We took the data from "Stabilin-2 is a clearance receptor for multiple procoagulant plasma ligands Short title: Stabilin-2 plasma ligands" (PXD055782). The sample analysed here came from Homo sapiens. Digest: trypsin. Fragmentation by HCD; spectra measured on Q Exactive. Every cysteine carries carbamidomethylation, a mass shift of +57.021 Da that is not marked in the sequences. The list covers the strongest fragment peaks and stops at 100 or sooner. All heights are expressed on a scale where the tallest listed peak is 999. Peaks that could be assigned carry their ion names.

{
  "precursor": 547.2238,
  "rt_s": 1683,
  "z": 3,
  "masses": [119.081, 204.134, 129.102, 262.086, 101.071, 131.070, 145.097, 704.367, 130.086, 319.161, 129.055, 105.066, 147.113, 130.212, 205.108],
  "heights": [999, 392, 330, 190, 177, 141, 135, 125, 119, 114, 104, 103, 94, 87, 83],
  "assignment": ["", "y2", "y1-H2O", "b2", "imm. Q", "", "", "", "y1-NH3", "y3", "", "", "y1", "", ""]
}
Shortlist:
1. TCSQDEFRCHDGK - probable
Modified residues: only the fixed ones
Elemental formula: C64H98N22O25S2
Calculated mass: 1638.6515 Da
Bonds covered: 4 of 12
From protein: Low-density lipoprotein receptor (LDLR, P01130)
Residues: 108-120
Order not fixed by the main ion series: T1-C2, S3-H10